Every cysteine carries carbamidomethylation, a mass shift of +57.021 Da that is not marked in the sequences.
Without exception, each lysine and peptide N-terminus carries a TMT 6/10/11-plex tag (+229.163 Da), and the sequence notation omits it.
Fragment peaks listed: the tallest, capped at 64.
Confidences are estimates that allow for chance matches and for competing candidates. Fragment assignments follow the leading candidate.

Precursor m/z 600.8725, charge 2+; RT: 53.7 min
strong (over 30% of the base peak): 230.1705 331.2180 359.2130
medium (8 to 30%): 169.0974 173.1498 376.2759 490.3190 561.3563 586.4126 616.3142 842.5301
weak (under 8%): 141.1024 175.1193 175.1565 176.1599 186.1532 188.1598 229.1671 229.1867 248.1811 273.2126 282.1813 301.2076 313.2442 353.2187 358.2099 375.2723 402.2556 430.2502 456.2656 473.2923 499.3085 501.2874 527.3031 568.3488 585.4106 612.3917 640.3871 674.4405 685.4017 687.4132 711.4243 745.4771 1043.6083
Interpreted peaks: {"376.2759": "y1", "490.3190": "y2", "561.3563": "y3", "674.4405": "y4", "745.4771": "y5", "842.5301": "y6", "359.2130": "b1", "456.2656": "b2", "527.3031": "b3", "640.3871": "b4", "711.4243": "b5", "473.2923": "y2-NH3", "331.2180": "a1", "499.3085": "a3", "612.3917": "a4", "141.1024": "internal PA-CO", "169.0974": "internal PA", "282.1813": "internal PAL", "353.2187": "internal PALA", "230.1705": "tag ion"}
Proposed peptide: EPALANK
P(correct): 99%
Elemental formula: C48[13C]8H95N11[15N]2O15
Calculated mass: 1199.7280 Da
Precursor mass error: +2.1 ppm
Explained intensity: 74%
Source protein: Uncharacterized protein (EMIHUDRAFT_437557, R1DS80)
Residues: 215-221
Species: Emiliania huxleyi
Observed mass: 1199.730 Da
Order not shown by the fragments: none

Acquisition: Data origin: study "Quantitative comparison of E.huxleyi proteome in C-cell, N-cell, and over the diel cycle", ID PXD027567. Sample species: Emiliania huxleyi. Protein cleavage by trypsin. Instrument = Q Exactive HF; fragmentation = HCD.